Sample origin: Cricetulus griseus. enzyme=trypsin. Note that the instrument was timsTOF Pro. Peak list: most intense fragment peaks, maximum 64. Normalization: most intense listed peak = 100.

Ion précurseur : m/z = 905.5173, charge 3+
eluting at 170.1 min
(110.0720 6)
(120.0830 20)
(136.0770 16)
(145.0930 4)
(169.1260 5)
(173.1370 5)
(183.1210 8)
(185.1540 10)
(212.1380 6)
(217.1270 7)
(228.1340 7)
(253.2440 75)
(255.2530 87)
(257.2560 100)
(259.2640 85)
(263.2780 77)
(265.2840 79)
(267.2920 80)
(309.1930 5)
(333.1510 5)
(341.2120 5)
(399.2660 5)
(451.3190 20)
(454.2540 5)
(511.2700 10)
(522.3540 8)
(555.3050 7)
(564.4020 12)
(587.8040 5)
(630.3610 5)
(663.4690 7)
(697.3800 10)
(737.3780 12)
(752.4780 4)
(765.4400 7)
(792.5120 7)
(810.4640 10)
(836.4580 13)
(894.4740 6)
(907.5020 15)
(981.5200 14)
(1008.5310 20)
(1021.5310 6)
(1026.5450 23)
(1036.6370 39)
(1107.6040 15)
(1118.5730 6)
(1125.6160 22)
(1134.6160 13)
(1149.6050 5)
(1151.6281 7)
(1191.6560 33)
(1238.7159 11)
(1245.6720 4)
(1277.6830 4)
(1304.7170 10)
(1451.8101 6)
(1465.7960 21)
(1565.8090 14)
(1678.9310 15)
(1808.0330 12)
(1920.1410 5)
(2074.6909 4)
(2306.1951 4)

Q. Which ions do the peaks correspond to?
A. {"451.3190": "y1+ +K[TMTpro]", "564.4020": "y2+ +I", "663.4690": "y3+ +V", "792.5120": "y4+ +E", "1036.6370": "y6+ +PF", "697.3800": "b3+ +[TMTpro]-TYQ", "810.4640": "b4+ +I", "1026.5450": "b6+ +DT", "1125.6160": "b7+ +V", "1465.7960": "b10+ +INL", "1678.9310": "b12+ +NV", "1008.5310": "b6-H2O+", "1107.6040": "b7-H2O+", "120.0830": "immonium F", "136.0770": "immonium Y"}

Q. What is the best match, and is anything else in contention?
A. [TMTpro]-TYQIDTVINLNVPFEVIK[TMTpro]
Probability: 90%

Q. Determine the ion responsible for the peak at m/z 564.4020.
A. You are looking at y2+ at m/z 564.4020, which corresponds to the last 2 residues (IK), charge 1+.

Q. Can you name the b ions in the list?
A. b3, b4, b6, b7, b10 and b12.